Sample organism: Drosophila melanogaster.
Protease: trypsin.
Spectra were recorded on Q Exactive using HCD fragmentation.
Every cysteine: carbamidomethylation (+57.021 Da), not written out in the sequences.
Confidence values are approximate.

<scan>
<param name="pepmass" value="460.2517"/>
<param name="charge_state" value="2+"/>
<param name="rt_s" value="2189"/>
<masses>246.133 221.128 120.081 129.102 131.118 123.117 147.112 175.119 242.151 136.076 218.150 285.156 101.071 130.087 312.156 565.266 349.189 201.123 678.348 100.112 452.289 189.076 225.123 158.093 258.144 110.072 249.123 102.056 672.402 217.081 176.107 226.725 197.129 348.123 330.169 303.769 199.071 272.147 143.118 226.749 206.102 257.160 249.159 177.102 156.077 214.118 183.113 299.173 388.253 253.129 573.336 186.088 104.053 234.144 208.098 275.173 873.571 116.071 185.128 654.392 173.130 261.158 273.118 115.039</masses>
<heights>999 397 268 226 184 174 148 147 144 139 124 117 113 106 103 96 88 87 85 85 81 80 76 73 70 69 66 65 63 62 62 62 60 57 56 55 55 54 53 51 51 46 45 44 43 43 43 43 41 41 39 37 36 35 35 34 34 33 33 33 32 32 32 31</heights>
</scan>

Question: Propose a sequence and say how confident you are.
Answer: LQLSEMAK - confident

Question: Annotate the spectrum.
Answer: 129.10 y1-H2O, 147.11 y1, 242.15 b2, 218.15 y2, 101.07 immonium Q, 130.09 y1-NH3, 565.27 y5, 349.19 y3, 201.12 y2-NH3, 678.35 y6, 225.12 b2-NH3, 102.06 immonium E, 104.05 immonium M

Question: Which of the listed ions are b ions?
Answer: b2.

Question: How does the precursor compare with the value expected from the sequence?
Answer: Using the theoretical m/z of 460.2495, one obtains an error of +4.8 ppm.